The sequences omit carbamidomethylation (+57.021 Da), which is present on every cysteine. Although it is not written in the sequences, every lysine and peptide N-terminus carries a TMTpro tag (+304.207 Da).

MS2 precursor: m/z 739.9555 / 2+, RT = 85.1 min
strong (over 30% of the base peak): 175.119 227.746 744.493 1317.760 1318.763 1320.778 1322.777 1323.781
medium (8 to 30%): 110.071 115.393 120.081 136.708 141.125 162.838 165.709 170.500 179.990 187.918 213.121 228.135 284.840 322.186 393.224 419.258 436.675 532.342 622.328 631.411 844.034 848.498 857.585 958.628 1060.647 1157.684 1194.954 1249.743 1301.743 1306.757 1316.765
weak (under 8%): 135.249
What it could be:
* NIVLLTQAFR (99%)
Chemical formula: C62[13C]7H116N16[15N]2O17; Mass error: +1.6 ppm; Intensity explained: 30%; Order not shown by the fragments: none
Ion assignments: 120.081 -> immonium F, 175.119 -> y1, 322.186 -> y2, 393.224 -> y3, 419.258 -> b1, 532.342 -> b2, 622.328 -> y5, 631.411 -> b3, 744.493 -> b4, 848.498 -> y7, 857.585 -> b5, 958.628 -> b6, 1060.647 -> y9

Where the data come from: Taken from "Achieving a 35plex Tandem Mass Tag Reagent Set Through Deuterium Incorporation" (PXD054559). The sample material stems from Homo sapiens. Sample conditions: material: cells. Proteins were digested with trypsin. Peptides were fragmented with HCD.